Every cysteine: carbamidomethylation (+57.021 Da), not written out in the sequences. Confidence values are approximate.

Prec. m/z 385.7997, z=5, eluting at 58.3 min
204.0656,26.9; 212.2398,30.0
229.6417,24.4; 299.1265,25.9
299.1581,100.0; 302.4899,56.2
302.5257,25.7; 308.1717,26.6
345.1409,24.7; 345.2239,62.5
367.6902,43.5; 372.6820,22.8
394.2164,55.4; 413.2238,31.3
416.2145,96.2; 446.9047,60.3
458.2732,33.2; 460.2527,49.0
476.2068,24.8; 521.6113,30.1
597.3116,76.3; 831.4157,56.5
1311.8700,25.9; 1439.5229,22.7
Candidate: DAGTELTGHLVPHHDGLR [99%]
Mods: none; Chemical formula: C82H129N27O27; Theoretical neutral mass: 1923.9551 Da; Explained intensity: 66%; Cleavages seen: 9 of 17; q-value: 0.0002; Neutral mass: 1923.962 Da; Order not shown by the fragments: D1-T4, E5-L6, H9-V11, G16-R18
Fragment matches: 345.2239 = y3; 460.2527 = y4; 597.3116 = y5; 299.1581 = y5++; 367.6902 = y6++; 831.4157 = y7; 416.2145 = y7++; 394.2164 = y10+++; 413.2238 = y11+++; 446.9047 = y12+++; 345.1409 = b4; 308.1717 = internal-GHL

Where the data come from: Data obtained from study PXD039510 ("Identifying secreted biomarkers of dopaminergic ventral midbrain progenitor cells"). The sample was obtained from Homo sapiens. The sample: method: label-free LC-MS/MS, Q Exactive HF-X. The peptides result from digestion with trypsin. Precursor fragmentation: HCD.